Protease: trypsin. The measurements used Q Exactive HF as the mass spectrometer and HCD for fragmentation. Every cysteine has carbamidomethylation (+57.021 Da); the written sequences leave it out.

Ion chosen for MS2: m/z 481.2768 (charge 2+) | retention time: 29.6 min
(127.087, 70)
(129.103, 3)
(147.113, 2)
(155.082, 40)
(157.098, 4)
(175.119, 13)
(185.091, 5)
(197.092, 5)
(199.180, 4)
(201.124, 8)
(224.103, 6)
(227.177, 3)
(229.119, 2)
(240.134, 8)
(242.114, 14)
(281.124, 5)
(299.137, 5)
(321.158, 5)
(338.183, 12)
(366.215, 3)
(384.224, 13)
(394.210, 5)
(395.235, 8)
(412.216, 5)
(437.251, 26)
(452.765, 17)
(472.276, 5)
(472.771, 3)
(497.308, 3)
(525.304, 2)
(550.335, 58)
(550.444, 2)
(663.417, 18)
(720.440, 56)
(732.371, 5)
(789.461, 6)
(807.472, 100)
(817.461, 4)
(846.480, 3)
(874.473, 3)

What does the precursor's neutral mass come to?
(m/z − 1.00728) × 2 = 960.539 Da.

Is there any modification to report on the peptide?
No modifications to list.

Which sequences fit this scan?
GPSGLLVYR (confidence 0.99)

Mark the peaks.
807.472 y7 | 127.087 a2 | 550.335 y4 | 720.440 y6 | 155.082 b2 | 437.251 y3 | 663.417 y5 | 452.765 y8++ | 242.114 b3 | 175.119 y1 | 384.224 a5 | 338.183 y2 | 395.235 y7-H2O++ | 224.103 b3-H2O | 789.461 y7-H2O | 412.216 b5 | 185.091 int(PS) | 281.124 b4-H2O | 472.276 p-H2O++ | 321.158 y2-NH3 | 299.137 b4 | 394.210 b5-H2O | 199.180 int(LL-CO) | 157.098 int(PS-CO) | 497.308 a6 | 227.177 int(LL) | 525.304 b6

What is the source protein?
cytochrome-b5 reductase (LOC118314980, A0A8D3CEF9), residues 223 to 231 (not unique: other genes encoding it, 1).